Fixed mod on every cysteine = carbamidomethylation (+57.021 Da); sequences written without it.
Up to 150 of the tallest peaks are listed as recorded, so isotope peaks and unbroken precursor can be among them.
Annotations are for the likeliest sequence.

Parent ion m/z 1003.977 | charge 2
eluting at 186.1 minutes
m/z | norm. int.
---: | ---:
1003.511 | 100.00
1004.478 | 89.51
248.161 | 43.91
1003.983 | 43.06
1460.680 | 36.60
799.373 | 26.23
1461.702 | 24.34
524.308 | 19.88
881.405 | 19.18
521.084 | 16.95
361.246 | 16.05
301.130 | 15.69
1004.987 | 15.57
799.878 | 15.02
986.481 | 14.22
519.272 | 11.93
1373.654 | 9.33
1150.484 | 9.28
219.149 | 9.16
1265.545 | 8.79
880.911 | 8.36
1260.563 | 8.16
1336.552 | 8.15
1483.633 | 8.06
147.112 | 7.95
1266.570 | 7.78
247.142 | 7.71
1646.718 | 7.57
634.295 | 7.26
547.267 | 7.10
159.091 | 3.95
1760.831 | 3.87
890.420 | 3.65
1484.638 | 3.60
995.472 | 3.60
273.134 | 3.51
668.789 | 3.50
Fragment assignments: [(147.112, "y1"), (248.161, "y2"), (361.246, "y3"), (524.308, "y4"), (986.481, "y7"), (1260.563, "y9"), (1373.654, "y10"), (1460.680, "y11"), (799.373, "y12 2+"), (1760.831, "y13"), (880.911, "y13 2+"), (247.142, "b2"), (547.267, "b4"), (634.295, "b5"), (1150.484, "b9"), (1336.552, "b10"), (668.789, "b10 2+"), (1483.633, "b11"), (1646.718, "b12"), (219.149, "a2"), (519.272, "a4"), (995.472, "prec-NH3 2+"), (273.134, "internal-YH-CO"), (301.130, "internal-YH"), (159.091, "immonium W"), (799.878, "y12 2+ isotope"), (1484.638, "b11 isotope")]
Leading candidate: FVYHSLNCEWFYITK, probability 0.99
PTMs: only the fixed ones | Molecular formula: C97H131N21O24S | Calculated monoisotopic mass: 2005.9397 Da | Bonds covered: 12 of 14 | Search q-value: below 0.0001 | Source protein: Uncharacterized protein (PP_5488, A0A140FW42) | Measured neutral mass: 2005.939 Da

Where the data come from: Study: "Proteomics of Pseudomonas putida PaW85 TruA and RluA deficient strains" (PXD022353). Source organism: Pseudomonas putida KT2440. The enzyme used for digestion was trypsin. Mass spectrometer used: LTQ Orbitrap XL.